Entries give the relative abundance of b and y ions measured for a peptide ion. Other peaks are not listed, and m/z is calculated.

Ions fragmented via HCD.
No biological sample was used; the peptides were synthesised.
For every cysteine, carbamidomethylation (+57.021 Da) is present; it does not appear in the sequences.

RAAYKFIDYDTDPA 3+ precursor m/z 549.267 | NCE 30
187.108 999 y2
302.135 48 y3
462.246 49 b4
483.264 82 b8^2
564.795 81 b9^2
590.341 112 b5
622.309 246 b10^2
730.346 930 b12^2
737.409 58 b6
850.493 123 b7
965.520 82 b8

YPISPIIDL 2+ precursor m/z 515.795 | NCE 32
132.102 854 y1
247.129 999 y2
360.213 260 y3
374.207 209 b3
461.239 539 b4
558.292 124 b5
671.376 823 b6
899.487 274 b8

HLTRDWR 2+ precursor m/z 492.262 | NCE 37
175.119 224 y1
251.150 176 b2
361.198 999 y2
623.326 560 b5

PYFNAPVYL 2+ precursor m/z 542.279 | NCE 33
132.102 571 y1
261.123 318 b2
295.165 696 y2
408.192 169 b3
522.235 312 b4
593.272 999 b5
690.325 217 b6
789.393 344 b7

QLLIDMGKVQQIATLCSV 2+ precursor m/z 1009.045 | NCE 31
242.150 645 b2
355.234 754 b3
365.149 999 y3
468.318 232 b4
478.233 199 y4
579.281 95 y5
627.847 123 b11^2
650.318 95 y6
684.389 248 b12^2
714.385 223 b6
770.432 95 b14^2
998.570 193 b9
1126.629 273 b10
1254.688 107 b11
1367.771 101 b12

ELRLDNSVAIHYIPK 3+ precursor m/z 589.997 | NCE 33
147.113 212 y1
243.134 8 b2
244.166 999 y2
329.190 354 y5^2
357.250 129 y3
371.198 47 b6^2
385.732 135 y6^2
399.235 36 b3
414.714 145 b7^2
421.250 140 y7^2
464.248 44 b8^2
499.767 91 b9^2
520.313 204 y4
556.309 36 b10^2
571.322 44 y10^2
624.838 833 b11^2
627.346 263 b5
657.372 320 y5
706.370 520 b12^2
741.389 348 b6
762.912 174 b13^2
770.456 194 y6
828.421 940 b7
841.493 459 y7
927.489 251 b8
940.561 55 y8
998.527 519 b9
1111.611 555 b10
1248.670 13 b11

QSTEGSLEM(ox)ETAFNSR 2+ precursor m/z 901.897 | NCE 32
175.119 248 y1
216.098 417 b2
262.151 342 y2
317.146 148 b3
376.194 604 y3
446.188 31 b4
523.262 790 y4
594.299 854 y5
695.347 981 y6
824.390 770 y7
971.425 760 y8
1100.468 999 y9
1213.552 538 y10
1300.584 293 y11
1357.605 606 y12
1486.648 214 y13
1587.696 130 y14

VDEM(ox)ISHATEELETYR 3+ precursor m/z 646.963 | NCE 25
175.119 73 y1
215.103 358 b2
338.182 73 y2
341.182 54 y5^2
344.145 72 b3
405.703 22 y6^2
414.681 50 b7^2
439.230 249 y3
450.200 50 b8^2
470.225 17 y7^2
491.181 83 b4
500.724 69 b9^2
520.748 19 y8^2
565.245 86 b10^2
568.273 517 y4
604.265 27 b5
624.796 66 y10^2
629.766 287 b11^2
668.312 218 y11^2
681.357 294 y5
686.308 61 b12^2
724.854 165 y12^2
750.830 27 b13^2
798.372 273 y13^2
801.354 19 b14^2
810.399 219 y6
828.356 20 b7
862.893 640 y14^2
899.393 40 b8
920.407 999 y15^2
939.442 145 y7
1000.440 55 b9
1040.490 81 y8
1111.527 56 y9
1129.483 55 b10
1248.585 21 y10
1258.526 120 b11
1371.610 24 b12

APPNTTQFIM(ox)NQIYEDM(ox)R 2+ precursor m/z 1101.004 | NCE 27
169.097 328 b2
175.119 47 y1
322.154 312 y2
380.193 52 b4
437.181 129 y3
481.241 109 b5
566.224 191 y4
582.288 110 b6
710.347 144 b7
729.287 340 y5
842.371 148 y6
857.415 149 b8
970.499 269 b9
1016.959 380 y16^2
1065.485 999 y17^2
1084.473 167 y8
1231.508 214 y9
1344.592 163 y10
1472.720 159 b13
1491.661 233 y11
1619.719 102 y12
1720.767 108 y13
1879.853 43 b16

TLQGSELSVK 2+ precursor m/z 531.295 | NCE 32
147.113 186 y1
215.139 683 b2
246.181 117 y2
331.690 25 y6^2
333.213 356 y3
343.198 69 b3
360.200 7 y7^2
400.219 12 b4
424.230 119 y8^2
446.297 235 y4
480.772 48 y9^2
487.251 16 b5
575.340 66 y5
662.372 120 y6
719.393 999 y7
729.378 5 b7
847.452 940 y8
960.536 18 y9

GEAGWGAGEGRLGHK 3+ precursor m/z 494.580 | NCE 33
147.113 329 y1
187.071 815 b2
258.108 116 b3
284.172 75 y2
341.193 54 y3
427.236 175 y8^2
462.754 138 y9^2
491.265 999 y10^2
584.305 341 y11^2
612.815 456 y12^2
648.334 476 y13^2
667.400 107 y6
796.442 52 y7
853.464 278 y8
924.501 97 y9
981.522 233 y10

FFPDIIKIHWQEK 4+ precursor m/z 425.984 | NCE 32
147.113 345 y1
276.155 235 y2
295.144 166 b2
364.180 253 y5^2
404.214 155 y3
420.722 62 y6^2
469.598 999 y11^3
484.769 387 y7^2
541.311 523 y8^2
590.293 969 y4
597.853 423 y9^2
655.367 864 y10^2
703.893 153 y11^2
727.352 682 y5
840.436 501 y6
968.531 377 y7
1081.615 158 y8